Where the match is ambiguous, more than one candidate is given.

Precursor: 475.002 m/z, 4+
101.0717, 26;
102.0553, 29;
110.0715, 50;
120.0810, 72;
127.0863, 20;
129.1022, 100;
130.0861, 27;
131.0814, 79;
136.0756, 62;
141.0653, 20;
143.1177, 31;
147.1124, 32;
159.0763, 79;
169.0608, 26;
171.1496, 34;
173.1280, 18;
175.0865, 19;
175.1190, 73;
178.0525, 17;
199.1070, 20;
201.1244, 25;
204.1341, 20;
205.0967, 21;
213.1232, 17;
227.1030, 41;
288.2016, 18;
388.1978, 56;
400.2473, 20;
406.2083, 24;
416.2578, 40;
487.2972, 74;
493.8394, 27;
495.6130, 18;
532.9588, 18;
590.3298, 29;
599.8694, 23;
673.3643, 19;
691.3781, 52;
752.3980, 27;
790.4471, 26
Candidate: EGPEGNDIRKTNVAQIR (prob. 0.90)
Chemical formula: C78H133N27O28 | Calculated mass: 1895.9813 Da | Source protein: AMP deaminase 3 (AMPD3, Q01432) | Order not fixed by the main ion series: E1-E4, G5-D7, I8-V13
Peak labels:
| m/z | ion |
|---|---|
| 101.07 | Imm-Q |
| 102.06 | a1 |
| 159.08 | a2 |
| 169.06 | b2-H2O |
| 175.12 | y1 |
| 288.20 | y2 |
| 400.25 | y10+++ |
| 416.26 | y3 |
| 487.30 | y4 |
| 495.61 | y13+++ |
| 599.87 | y10++ |

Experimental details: The biological source of the sample is Homo sapiens. Experimental condition: material: colon tissue; method: LC-MS/MS, Q Exactive HF. Enzyme: trypsin. Fragmentation used: HCD.